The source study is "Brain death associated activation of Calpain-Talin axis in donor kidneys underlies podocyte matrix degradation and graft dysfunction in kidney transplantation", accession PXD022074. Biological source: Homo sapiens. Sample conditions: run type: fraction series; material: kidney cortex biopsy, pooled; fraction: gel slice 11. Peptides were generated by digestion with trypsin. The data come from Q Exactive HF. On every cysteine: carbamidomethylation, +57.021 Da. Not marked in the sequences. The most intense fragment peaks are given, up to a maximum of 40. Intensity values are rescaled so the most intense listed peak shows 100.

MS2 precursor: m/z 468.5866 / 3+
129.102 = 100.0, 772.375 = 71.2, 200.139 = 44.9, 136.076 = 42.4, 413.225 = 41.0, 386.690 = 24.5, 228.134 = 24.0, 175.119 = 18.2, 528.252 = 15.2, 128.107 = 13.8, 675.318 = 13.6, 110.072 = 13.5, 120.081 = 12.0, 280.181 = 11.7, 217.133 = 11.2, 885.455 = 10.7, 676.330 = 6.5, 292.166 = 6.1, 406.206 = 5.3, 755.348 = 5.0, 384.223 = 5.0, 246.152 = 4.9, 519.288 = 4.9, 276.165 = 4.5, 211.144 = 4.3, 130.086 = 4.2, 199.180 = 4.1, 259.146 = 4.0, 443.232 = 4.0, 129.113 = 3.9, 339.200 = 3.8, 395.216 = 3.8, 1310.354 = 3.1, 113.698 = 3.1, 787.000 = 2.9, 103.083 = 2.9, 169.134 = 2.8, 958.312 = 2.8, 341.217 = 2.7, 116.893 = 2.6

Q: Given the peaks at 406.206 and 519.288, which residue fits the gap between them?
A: The peaks are 113.082 apart, matching leucine or isoleucine (L/I) with residue mass 113.084.

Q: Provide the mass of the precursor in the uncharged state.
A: In daltons, 1402.738, from (m/z − 1.00728) × 3.

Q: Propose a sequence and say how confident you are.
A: YKNILPFDHTR - 0.99

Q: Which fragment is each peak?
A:
- imm H, 110.07
- imm F, 120.08
- imm R, 129.11
- imm Y, 136.08
- y1, 175.12
- int. NI-CO, 200.14
- int. LP, 211.14
- int. NI, 228.13
- y2, 276.17
- b2, 292.17
- int. NIL, 341.22
- y6++, 386.69
- y3-H2O, 395.22
- b3, 406.21
- y3, 413.23
- y7++, 443.23
- b4, 519.29
- y4, 528.25
- y5, 675.32
- y6-NH3, 755.35
- y6, 772.38
- y7, 885.46